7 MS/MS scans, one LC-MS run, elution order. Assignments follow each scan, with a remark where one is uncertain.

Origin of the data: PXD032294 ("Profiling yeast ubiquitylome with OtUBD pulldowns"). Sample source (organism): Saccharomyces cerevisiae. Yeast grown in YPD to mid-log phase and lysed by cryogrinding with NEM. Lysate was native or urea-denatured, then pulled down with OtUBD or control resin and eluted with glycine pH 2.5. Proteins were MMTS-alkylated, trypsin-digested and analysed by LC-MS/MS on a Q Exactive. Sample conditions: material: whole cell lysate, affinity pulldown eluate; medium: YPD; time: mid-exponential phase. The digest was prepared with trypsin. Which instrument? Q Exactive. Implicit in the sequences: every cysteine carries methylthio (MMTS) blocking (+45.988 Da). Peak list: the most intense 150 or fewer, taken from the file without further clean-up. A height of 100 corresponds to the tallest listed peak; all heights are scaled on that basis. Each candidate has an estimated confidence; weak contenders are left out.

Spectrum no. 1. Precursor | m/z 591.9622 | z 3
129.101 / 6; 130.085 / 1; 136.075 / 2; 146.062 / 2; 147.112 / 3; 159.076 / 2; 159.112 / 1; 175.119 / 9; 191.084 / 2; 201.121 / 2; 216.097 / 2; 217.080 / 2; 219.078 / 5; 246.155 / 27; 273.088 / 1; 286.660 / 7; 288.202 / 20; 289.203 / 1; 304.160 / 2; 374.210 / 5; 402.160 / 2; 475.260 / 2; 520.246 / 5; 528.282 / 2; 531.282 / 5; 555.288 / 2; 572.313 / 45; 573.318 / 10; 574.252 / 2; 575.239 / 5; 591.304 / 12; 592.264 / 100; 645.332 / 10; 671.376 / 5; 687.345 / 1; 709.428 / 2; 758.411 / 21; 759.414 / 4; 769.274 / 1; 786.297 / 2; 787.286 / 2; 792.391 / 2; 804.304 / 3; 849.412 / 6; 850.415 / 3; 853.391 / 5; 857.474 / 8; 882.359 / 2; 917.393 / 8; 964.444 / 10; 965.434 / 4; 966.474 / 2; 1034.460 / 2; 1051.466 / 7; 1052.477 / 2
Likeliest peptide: ASN(deam)GASNSNIVSVPTGAAR
Confidence: good
PTMs: deamidation on N3; Organism: Saccharomyces cerevisiae
Peaks accounted for:
| m/z | ion |
|---|---|
| 572.31 | y6 |
| 246.16 | y2 |
| 758.41 | y8 |
| 573.32 | y6 iso1 |
| 175.12 | y1 |
| 857.47 | y9 |
| 917.39 | b10 |
| 286.66 | y6++ |
| 671.38 | y7 |
| 374.21 | y4 |
| 759.41 | y8 iso1 |
| 804.30 | b9 |
| 216.10 | internal-GAS |
| 475.26 | y5 |
| 555.29 | y6-NH3 |
| 786.30 | b9-H2O |
| 787.29 | b9-NH3 |
| 402.16 | b5 |
| 159.08 | b2 |

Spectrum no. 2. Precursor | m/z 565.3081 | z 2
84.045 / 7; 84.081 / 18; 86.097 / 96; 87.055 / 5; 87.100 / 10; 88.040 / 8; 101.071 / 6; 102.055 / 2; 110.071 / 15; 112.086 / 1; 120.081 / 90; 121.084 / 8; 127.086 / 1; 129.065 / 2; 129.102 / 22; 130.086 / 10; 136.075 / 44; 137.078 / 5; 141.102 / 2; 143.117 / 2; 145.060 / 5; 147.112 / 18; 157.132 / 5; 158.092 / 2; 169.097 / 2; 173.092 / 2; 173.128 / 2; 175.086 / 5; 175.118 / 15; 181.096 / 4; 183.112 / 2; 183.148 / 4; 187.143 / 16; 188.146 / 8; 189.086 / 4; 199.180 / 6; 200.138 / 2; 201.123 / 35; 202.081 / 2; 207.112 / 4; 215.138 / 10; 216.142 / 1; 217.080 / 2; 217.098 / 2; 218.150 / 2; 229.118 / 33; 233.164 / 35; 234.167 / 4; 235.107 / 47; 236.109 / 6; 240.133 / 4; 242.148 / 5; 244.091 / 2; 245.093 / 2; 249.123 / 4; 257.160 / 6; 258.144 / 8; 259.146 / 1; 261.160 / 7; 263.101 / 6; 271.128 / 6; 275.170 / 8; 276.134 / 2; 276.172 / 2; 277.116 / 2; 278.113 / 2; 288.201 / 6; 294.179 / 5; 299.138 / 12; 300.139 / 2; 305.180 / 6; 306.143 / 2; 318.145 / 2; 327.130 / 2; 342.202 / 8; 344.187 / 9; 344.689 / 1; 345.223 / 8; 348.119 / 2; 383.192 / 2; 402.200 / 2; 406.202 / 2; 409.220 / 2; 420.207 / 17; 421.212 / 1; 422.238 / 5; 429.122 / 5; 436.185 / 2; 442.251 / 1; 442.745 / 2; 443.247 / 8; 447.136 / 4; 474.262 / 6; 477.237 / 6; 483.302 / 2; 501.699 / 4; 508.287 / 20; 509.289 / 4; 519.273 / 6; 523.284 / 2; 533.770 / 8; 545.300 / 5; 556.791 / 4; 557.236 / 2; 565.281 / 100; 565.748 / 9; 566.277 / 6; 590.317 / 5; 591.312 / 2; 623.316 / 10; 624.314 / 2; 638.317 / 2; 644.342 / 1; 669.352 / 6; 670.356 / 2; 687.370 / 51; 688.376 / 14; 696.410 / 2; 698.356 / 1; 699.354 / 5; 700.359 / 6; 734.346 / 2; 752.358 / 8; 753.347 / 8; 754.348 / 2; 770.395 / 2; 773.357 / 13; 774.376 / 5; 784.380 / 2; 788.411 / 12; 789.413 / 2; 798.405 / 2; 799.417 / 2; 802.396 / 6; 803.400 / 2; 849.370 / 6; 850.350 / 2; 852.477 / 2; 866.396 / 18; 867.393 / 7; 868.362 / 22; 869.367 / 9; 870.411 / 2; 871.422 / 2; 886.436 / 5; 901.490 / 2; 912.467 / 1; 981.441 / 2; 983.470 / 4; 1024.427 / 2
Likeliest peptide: DLLTPAVN(deam)GTK
Confidence: firm
PTMs: deamidation on N8; Organism: Saccharomyces cerevisiae
Peaks accounted for:
| m/z | ion |
|---|---|
| 86.10 | immonium L/I |
| 687.37 | y7 |
| 201.12 | a2 |
| 229.12 | b2 |
| 129.10 | y1-H2O |
| 147.11 | y1 |
| 84.08 | immonium K-NH3 |
| 420.21 | y4 |
| 688.38 | y7 iso1 |
| 788.41 | y8 |
| 130.09 | y1-NH3 |
| 87.10 | immonium L/I iso1 |
| 344.19 | y7++ |
| 443.25 | b4 |
| 342.20 | b3 |
| 88.04 | a1 |
| 519.27 | y5 |
| 669.35 | y7-H2O |
| 305.18 | y3 |
| 590.32 | y6 |
| 556.79 | precursor-NH3++ |
| 789.41 | y8 iso1 |
| 442.75 | y9-NH3++ |
| 383.19 | internal-PAVN(deam) |
| 901.49 | y9 |
| 670.36 | y7-H2O iso1 |
| 770.40 | y8-H2O |
| 402.20 | y4-H2O |
| 421.21 | y4 iso1 |
| 442.25 | y9-H2O++ |
| 344.69 | y7++ iso1 |

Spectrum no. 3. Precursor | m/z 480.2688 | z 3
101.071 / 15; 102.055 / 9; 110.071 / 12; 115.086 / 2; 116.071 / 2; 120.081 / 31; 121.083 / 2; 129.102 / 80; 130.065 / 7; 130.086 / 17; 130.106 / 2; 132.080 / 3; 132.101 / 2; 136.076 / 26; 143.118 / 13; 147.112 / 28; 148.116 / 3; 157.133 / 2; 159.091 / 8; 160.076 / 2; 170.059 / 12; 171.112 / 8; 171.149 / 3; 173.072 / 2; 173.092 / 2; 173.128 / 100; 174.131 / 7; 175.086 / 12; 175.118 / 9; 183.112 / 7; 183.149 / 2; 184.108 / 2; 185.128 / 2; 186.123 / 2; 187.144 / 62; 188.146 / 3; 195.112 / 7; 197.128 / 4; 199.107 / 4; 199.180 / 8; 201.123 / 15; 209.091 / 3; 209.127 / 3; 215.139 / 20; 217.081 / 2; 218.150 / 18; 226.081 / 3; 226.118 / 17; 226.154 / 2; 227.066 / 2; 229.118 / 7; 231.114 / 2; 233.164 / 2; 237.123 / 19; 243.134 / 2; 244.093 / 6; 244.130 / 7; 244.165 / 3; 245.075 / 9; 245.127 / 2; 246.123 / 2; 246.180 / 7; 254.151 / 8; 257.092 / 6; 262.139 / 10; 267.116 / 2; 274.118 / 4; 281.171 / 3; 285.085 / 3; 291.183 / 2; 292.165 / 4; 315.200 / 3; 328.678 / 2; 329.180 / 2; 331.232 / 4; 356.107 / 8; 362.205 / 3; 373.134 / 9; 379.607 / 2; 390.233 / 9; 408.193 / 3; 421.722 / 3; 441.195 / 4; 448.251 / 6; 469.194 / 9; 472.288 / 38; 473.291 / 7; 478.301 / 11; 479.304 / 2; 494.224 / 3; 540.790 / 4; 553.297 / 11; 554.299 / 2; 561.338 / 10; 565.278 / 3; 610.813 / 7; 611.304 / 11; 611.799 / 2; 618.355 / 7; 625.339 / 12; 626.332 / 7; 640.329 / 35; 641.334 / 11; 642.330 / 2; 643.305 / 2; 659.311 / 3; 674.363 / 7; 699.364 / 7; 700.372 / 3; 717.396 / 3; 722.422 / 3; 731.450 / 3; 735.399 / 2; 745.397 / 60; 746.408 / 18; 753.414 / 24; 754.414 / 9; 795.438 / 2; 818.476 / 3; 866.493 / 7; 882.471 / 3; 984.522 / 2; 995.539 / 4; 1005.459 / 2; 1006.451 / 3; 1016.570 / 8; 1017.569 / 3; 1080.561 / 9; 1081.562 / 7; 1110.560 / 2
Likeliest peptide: LDKPTSGLM(ox)FLAK selected as M+2
Confidence: firm
PTMs: oxidation on M9; Organism: Saccharomyces cerevisiae
Peaks accounted for:
| m/z | ion |
|---|---|
| 129.10 | y1-H2O |
| 120.08 | immonium F |
| 147.11 | y1 |
| 218.15 | y2 |
| 130.09 | y1-NH3 |
| 201.12 | a2 |
| 625.34 | y5 |
| 478.30 | y4 |
| 561.34 | y5-CH4SO |
| 1080.56 | y10 |
| 1016.57 | y10-CH4SO |
| 229.12 | b2 |
| 699.36 | b7 |
| 1081.56 | y10 iso1 |
| 540.79 | y10++ |
| 331.23 | y3 |
| 882.47 | y8 |
| 818.48 | y8-CH4SO |
| 1017.57 | y10-CH4SO iso1 |
| 700.37 | b7 iso1 |
| 148.12 | y1 iso1 |
| 121.08 | immonium F iso1 |
| 479.30 | y4 iso1 |
| 795.44 | y7 |
| 130.11 | y1-H2O iso1 |

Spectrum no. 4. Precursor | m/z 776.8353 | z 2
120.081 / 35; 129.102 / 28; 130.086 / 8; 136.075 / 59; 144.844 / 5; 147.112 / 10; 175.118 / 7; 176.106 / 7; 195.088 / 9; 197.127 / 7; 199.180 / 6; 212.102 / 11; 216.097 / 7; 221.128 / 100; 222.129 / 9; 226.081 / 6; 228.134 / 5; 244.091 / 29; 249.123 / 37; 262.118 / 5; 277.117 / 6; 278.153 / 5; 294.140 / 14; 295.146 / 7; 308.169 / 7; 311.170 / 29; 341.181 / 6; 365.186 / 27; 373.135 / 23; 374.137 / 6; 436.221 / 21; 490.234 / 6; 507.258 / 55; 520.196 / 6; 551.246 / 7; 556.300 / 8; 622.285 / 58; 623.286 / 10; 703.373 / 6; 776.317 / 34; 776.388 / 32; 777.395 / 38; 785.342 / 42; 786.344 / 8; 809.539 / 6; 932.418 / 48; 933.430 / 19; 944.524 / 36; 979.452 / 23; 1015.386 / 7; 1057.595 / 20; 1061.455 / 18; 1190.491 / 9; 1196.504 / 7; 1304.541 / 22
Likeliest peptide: TFNEEFYN(deam)AASMK
Confidence: firm
PTMs: deamidation on N8; Organism: Saccharomyces cerevisiae
Peaks accounted for:
| m/z | ion |
|---|---|
| 221.13 | a2 |
| 136.08 | immonium Y |
| 622.29 | y6 |
| 507.26 | y5 |
| 932.42 | y8 |
| 785.34 | y7 |
| 249.12 | b2 |
| 120.08 | immonium F |
| 244.09 | internal-NE |
| 129.10 | y1-H2O |
| 365.19 | y3 |
| 373.14 | internal-NEE |
| 1304.54 | y11 |
| 436.22 | y4 |
| 1061.46 | y9 |
| 623.29 | y6 iso1 |
| 147.11 | y1 |
| 222.13 | a2 iso1 |
| 1190.49 | y10 |
| 786.34 | y7 iso1 |
| 130.09 | y1-NH3 |
| 216.10 | internal-NE-CO |
| 490.23 | y5-NH3 |
| 277.12 | internal-EF |
| 374.14 | internal-NEE iso1 |
| 226.08 | internal-NE-H2O |
| 278.15 | y2 |
| 262.12 | internal-FN |

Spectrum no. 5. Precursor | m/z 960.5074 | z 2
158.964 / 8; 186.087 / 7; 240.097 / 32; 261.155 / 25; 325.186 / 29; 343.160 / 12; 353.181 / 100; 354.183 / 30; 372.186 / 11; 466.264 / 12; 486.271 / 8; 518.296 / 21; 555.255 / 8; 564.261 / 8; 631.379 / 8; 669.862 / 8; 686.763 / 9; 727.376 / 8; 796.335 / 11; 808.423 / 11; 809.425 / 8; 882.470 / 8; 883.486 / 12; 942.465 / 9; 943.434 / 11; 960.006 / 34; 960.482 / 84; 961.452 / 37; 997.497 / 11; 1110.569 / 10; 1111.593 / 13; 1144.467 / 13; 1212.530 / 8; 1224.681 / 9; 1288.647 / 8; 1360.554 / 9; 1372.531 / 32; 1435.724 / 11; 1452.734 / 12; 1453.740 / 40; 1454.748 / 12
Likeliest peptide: unknown

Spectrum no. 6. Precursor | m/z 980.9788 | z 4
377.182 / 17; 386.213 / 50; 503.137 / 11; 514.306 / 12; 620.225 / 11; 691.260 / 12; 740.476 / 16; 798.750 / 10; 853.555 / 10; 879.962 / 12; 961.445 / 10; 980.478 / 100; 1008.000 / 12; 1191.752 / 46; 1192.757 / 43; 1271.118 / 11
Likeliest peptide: VNYINEDLVSVNQDQSSAEN(deam)YDDDPQIIILKPNR selected as M+1
Confidence: speculative
Could also be: VNYINEDLVSVNQDQSSAENYDDDPQIIILKPNR selected as M+2 (speculative); VNYINEDLVSVN(deam)QDQSSAENYDDDPQIIILKPNR selected as M+1 (speculative)
Peaks accounted for, assuming the first:
| m/z | ion |
|---|---|
| 386.21 | y3 |
| 1191.75 | y10 |
| 1192.76 | y10 iso1 |
| 377.18 | b3 |
| 740.48 | y6 |
| 514.31 | y4 |
| 1008.00 | y17++ |
| 853.56 | y7 |
| 961.45 | b8 |

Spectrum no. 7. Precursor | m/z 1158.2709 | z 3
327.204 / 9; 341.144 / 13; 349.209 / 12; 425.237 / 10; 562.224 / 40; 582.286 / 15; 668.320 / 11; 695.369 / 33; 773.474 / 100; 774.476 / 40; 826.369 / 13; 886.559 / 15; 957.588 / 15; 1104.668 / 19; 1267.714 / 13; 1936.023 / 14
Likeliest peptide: DANNFPIAPGADQLLPLVDGADYFAIPLTITTK selected as M+1
Confidence: tentative
Peaks accounted for:
| m/z | ion |
|---|---|
| 773.47 | y7 |
| 562.22 | b5 |
| 774.48 | y7 iso1 |
| 1104.67 | y10 |
| 886.56 | y8 |
| 582.29 | internal-PGADQL |
| 957.59 | y9 |
| 341.14 | internal-PGAD |
| 1267.71 | y11 |
| 826.37 | b8-NH3 |
| 349.21 | y3 |
| 425.24 | internal-PLVD |